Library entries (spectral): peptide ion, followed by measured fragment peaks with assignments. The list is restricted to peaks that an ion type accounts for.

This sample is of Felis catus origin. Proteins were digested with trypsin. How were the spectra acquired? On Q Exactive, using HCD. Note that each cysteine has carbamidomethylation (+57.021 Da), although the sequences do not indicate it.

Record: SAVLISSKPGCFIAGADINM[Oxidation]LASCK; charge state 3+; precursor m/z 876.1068
1. 120.081 49 immonium F
2. 129.102 32 y1-H2O
3. 131.082 20 a2
4. 147.113 14 y1
5. 159.077 31 b2
6. 199.181 5 int LI-CO
7. 201.124 5 int IS
8. 213.160 11 int VL
9. 216.134 9 int SK
10. 227.176 5 int LI
11. 242.150 9 int IAG
12. 244.093 10 int GAD
13. 258.145 100 b3
14. 307.144 17 y2
15. 343.234 13 a4
16. 353.219 10 b4-H2O
17. 357.176 11 int GADI
18. 371.229 53 b4
19. 394.175 42 y3
20. 456.317 5 a5
21. 462.182 5 int PGCF
22. 465.211 20 y4
23. 484.311 20 b5
24. 578.297 12 y5
25. 646.301 5 int PGCFIA
26. 725.335 6 y6
27. 775.373 13 y7-CH4SO
28. 839.381 21 y7
29. 920.911 6 y17++
30. 952.459 16 y8
31. 1040.006 8 y20-CH4SO++
32. 1067.480 14 y9
33. 1071.996 21 y20++
34. 1074.529 5 y10-CH4SO
35. 1128.540 15 y21++
36. 1131.540 11 y11-CH4SO
37. 1138.531 5 y10
38. 1195.534 25 y11
39. 1202.591 10 y12-CH4SO
40. 1266.572 20 y12
Confidence: 99%

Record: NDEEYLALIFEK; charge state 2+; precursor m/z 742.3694
1. 102.055 25 immonium E
2. 120.081 66 immonium F
3. 129.102 47 y1-H2O
4. 130.086 10 y1-NH3
5. 136.076 51 immonium Y
6. 147.113 36 y1
7. 185.127 7 int LA
8. 202.082 34 a2
9. 213.051 17 b2-NH3
10. 217.081 8 int DE-CO
11. 227.067 8 int DE-H2O
12. 230.077 100 b2
13. 233.164 9 int IF-CO
14. 241.081 10 int EE-H2O
15. 245.076 19 int DE
16. 258.145 8 y2-H2O
17. 259.092 24 int EE
18. 261.159 10 int IF
19. 276.155 18 y2
20. 277.118 8 int FE
21. 298.212 19 int LAL
22. 342.093 10 b3-NH3
23. 359.119 39 b3
24. 374.119 18 int DEE
25. 423.223 73 y3
26. 471.138 7 b4-NH3
27. 488.164 24 b4
28. 536.312 43 y4
29. 649.392 31 y5
30. 720.424 51 y6
31. 833.516 42 y7
32. 996.571 36 y8
33. 1125.611 21 y9
Confidence: 99%

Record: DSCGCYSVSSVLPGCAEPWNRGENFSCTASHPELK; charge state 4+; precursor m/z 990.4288
1. 133.043 32 immonium C(cam)
2. 136.075 7 immonium Y
3. 147.112 8 y1
4. 155.081 7 int PG
5. 159.113 10 int SV-CO
6. 175.071 8 a2
7. 187.107 11 int SV
8. 203.065 8 b2
9. 218.058 7 int CG
10. 256.129 38 int SVS-H2O
11. 260.198 14 y2
12. 274.140 23 int SVS
13. 315.113 14 int PGC
14. 345.086 26 b3-H2O
15. 363.095 12 b3
16. 378.087 9 int CGC
17. 386.147 9 int PGCA
18. 387.224 12 int SSVL
19. 420.120 9 b4
20. 486.292 47 y4
21. 515.192 22 int PGCAE
22. 562.133 7 b5-H2O
23. 580.148 16 b5
24. 710.380 7 y6
25. 743.202 9 b6
26. 830.238 7 b7
27. 882.061 78 y23+++
28. 911.293 8 b8-H2O
29. 919.762 21 y24+++
30. 929.305 7 b8
31. 1065.495 43 y18++
32. 1085.350 7 b10-H2O
33. 1165.533 11 y20++
34. 1184.420 8 b11-H2O
35. 1245.533 8 y21++
36. 1274.077 13 y22++
37. 1313.562 7 y23-H2O++
38. 1315.552 7 b12
39. 1322.594 100 y23++
40. 1379.134 16 y24++
Confidence: 99%

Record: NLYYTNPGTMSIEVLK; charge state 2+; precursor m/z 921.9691
1. 129.102 8 y1-H2O
2. 130.087 5 y1-NH3
3. 136.076 100 immonium Y
4. 147.113 6 y1
5. 200.139 64 a2
6. 228.134 48 b2
7. 260.198 9 y2
8. 265.118 3 int YT
9. 299.140 16 int YY-CO
10. 327.133 9 int YY
11. 359.266 5 y3
12. 363.204 4 a3
13. 373.188 5 b3-H2O
14. 391.197 73 b3
15. 410.172 6 int YYT-H2O
16. 428.180 3 int YYT
17. 488.308 9 y4
18. 537.797 6 y10++
19. 601.393 5 y5
20. 688.428 11 y6
21. 819.466 6 y7
22. 977.530 8 y9
23. 1074.586 75 y10
24. 1188.624 18 y11
25. 1289.677 24 y12
26. 1452.737 16 y13
Confidence: 99%

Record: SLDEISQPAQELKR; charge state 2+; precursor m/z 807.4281
1. 173.128 29 a2
2. 175.119 15 y1
3. 201.123 20 b2
4. 216.099 4 int SQ
5. 217.082 4 int DE-CO
6. 229.119 2 int LD
7. 245.077 36 int DE
8. 298.141 1 b3-H2O
9. 303.215 4 y2
10. 312.156 4 int EIS-H2O
11. 316.150 29 b3
12. 329.182 2 int ISQ
13. 330.167 3 int EIS
14. 340.151 1 int LDE-H2O
15. 358.160 14 int LDE
16. 416.299 5 y3
17. 417.198 9 a4
18. 421.251 3 y7++
19. 427.181 12 b4-H2O
20. 445.193 46 b4
21. 476.273 3 y8-H2O++
22. 476.767 3 y8-NH3++
23. 528.795 4 y9++
24. 530.280 8 a5
25. 540.266 7 b5-H2O
26. 545.343 6 y4
27. 558.276 9 b5
28. 585.339 4 y10++
29. 617.315 1 a6
30. 627.300 3 b6-H2O
31. 645.313 4 b6
32. 649.858 3 y11++
33. 667.382 2 int PAQELK
34. 673.402 4 y5
35. 707.372 3 y12++
36. 744.435 5 y6
37. 773.364 1 b7
38. 798.922 3 p-NH3++
39. 824.466 3 y7-NH3
40. 841.488 100 y7
41. 952.536 3 y8-NH3
42. 969.549 14 y8
43. 1039.551 7 y9-NH3
44. 1056.579 63 y9
45. 1169.661 12 y10
46. 1413.730 4 y12
Confidence: 99%

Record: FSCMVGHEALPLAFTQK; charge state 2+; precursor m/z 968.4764
1. 101.071 10 immonium Q
2. 110.071 8 immonium H
3. 120.081 32 immonium F
4. 129.102 24 y1-H2O
5. 130.086 12 y1-NH3
6. 133.043 23 immonium C(cam)
7. 147.113 26 y1
8. 183.149 10 int LP-CO
9. 195.089 9 int GH
10. 211.144 11 int LP
11. 230.113 22 int TQ
12. 257.160 24 y2-H2O
13. 258.144 38 y2-NH3
14. 275.171 23 y2
15. 282.181 22 int ALP
16. 292.076 7 int CM
17. 376.219 73 y3
18. 377.128 34 b3-H2O
19. 379.109 11 int SCM
20. 395.134 38 b3
21. 429.248 7 int PLAF
22. 451.232 7 int HEAL
23. 478.178 8 int SCMV
24. 505.278 9 y4-H2O
25. 523.288 41 y4
26. 526.179 17 b4
27. 594.325 32 y5
28. 597.252 7 a5
29. 615.277 15 b11++
30. 625.248 8 b5
31. 627.844 9 y11++
32. 658.356 8 int PLAFTQ
33. 671.814 9 b12++
34. 791.334 14 a7
35. 804.460 100 y7
36. 819.328 23 b7
37. 894.947 7 y16++
38. 917.546 19 y8
39. 948.365 26 b8
40. 959.466 12 p-H2O++
41. 988.582 28 y9
42. 1019.405 41 b9
43. 1104.502 10 a10
44. 1117.632 22 y10
45. 1132.491 83 b10
46. 1254.682 18 y11
47. 1311.707 43 y12
48. 1342.628 12 b12
49. 1410.781 8 y13
50. 1413.664 17 b13
51. 1560.742 10 b14
Confidence: 99%